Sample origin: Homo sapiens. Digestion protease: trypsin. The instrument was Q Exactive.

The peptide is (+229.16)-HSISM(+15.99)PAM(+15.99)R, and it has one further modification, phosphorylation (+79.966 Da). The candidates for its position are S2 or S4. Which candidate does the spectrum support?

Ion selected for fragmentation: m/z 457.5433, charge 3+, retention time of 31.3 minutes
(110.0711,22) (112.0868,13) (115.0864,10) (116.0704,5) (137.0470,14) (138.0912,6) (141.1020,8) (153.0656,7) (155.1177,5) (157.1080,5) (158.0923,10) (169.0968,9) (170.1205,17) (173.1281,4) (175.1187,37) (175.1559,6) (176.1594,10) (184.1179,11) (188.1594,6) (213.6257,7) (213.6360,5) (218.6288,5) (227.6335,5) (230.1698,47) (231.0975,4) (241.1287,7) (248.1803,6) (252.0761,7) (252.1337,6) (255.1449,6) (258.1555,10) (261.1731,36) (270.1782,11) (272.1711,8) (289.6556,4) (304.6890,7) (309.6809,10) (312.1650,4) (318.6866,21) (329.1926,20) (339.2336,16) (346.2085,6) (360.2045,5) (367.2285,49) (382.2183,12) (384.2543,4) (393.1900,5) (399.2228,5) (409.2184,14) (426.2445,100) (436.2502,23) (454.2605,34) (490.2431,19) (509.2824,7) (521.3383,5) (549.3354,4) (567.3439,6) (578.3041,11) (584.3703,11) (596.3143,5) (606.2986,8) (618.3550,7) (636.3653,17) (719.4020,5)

Putting the modification on S4 matches b2 2+ at 227.6335, b2 at 454.2605 and b3 at 567.3439; putting it on S2 does not. The residue carrying it is S4: (+229.16)-HSIS(+79.97)M(+15.99)PAM(+15.99)R.

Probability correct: 0.99
Assignments:
immonium H: 110.0711
immonium R-NH3: 112.0868
y2-NH3 2+: 153.0656
y1-H2O: 157.1080
y1-NH3: 158.0923
y1: 175.1187
b1 2+: 184.1179
b2-H2O 2+: 218.6288
b2 2+: 227.6335
whole tag: 230.1698
y2-CH4SO: 258.1555
b4-H3PO4 2+: 318.6866
y3-CH4SO: 329.1926
a1: 339.2336
b1: 367.2285
y3: 393.1900
y4-CH4SO: 426.2445
b2-H2O: 436.2502
b2: 454.2605
y4: 490.2431
b3-H2O: 549.3354
b3: 567.3439
b4-H3PO4: 636.3653